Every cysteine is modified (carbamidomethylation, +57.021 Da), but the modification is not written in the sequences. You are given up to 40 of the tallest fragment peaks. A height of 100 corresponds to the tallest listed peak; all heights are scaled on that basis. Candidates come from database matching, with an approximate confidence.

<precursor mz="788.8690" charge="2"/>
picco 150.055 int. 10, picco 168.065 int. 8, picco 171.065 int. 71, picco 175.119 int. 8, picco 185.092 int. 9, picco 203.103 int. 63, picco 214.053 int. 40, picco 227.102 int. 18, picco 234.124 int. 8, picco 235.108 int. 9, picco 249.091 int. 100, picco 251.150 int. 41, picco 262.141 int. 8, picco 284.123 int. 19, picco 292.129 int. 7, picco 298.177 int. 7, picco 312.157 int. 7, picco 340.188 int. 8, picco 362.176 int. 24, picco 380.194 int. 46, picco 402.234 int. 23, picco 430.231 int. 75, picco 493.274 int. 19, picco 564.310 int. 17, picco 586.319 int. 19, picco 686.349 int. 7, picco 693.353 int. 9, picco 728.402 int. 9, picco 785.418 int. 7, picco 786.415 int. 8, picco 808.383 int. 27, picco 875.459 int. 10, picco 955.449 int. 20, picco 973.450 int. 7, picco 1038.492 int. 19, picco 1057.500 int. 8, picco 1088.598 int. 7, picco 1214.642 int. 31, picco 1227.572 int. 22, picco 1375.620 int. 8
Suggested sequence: LHEIAEDFTNGFSP
ID confidence: near certain
Modified residues: none
Formula: C71H101N17O24
Theoretical neutral mass: 1575.7205 Da
Explained intensity: 37%
Bond coverage: 9 of 13
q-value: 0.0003
Order not shown by the fragments: L1-H2, T9-G11, S13-P14
Marked peaks:
185.092 y2-H2O
203.103 y2
251.150 b2
292.129 int(GFS)
362.176 b3-H2O
380.194 b3
493.274 b4
564.310 b5
693.353 b6
808.383 b7
955.449 b8
1038.492 b9-H2O
1227.572 b11

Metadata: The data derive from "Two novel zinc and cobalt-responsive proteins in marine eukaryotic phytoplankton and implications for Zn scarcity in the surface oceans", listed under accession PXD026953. Experimental condition: organism: Thalassiosira pseudonana; strain: CCMP1335; material: whole cells; treatment: cobalt added (no zinc); time: log phase; medium: EDTA-buffered trace metal seawater medium. Digested with trypsin. Measurements were performed with Q Exactive as the instrument.